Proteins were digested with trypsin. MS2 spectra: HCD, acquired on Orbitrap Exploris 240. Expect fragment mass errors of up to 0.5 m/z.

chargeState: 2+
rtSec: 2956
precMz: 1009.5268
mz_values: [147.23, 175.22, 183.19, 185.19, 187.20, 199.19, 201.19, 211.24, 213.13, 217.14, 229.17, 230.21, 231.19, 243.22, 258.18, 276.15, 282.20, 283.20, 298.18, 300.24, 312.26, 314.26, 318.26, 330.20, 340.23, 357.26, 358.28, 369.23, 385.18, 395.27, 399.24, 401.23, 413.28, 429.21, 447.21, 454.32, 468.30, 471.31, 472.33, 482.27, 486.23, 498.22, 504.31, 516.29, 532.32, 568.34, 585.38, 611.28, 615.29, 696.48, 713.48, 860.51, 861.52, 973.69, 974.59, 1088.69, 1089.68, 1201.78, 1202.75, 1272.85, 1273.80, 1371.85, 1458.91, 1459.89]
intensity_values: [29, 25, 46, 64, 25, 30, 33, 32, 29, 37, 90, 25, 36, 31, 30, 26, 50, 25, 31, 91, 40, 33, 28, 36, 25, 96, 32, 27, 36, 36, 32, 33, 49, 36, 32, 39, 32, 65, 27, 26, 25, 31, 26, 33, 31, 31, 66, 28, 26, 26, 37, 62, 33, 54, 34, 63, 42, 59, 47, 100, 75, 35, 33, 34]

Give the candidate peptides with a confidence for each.
* IDTTESVALDIFQNNPIK: very high

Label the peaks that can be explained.
y1+ (147.23), a2+ (201.19), b2-H2O+ (211.24), b2+ (229.17), b3-H2O+ (312.26), b3+ (330.20), y3-NH3+ (340.23), y3+ (357.26), y3+ iso1 (358.28), b4-H2O+ (413.28), y4+ (471.31), y4+ iso1 (472.33), a5+ (532.32), y5+ (585.38), y6-NH3+ (696.48), y6+ (713.48), y7+ (860.51), y7+ iso1 (861.52), y8+ (973.69), y8+ iso1 (974.59), y9+ (1088.69), y9+ iso1 (1089.68), y10+ (1201.78), y10+ iso1 (1202.75), y11+ (1272.85), y11+ iso1 (1273.80), y12+ (1371.85), y13+ (1458.91), y13+ iso1 (1459.89)

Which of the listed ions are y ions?
y1, y3, y4, y5, y6, y7, y8, y9, y10, y11, y12 and y13.

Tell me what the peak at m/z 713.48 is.
The peak at m/z 713.48 is y6+: the last 6 residues (QNNPIK), charge 1+.

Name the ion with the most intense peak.
m/z 1272.85 = y11+; the last 11 residues (ALDIFQNNPIK), charge 1+.

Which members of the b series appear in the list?
b2 and b3.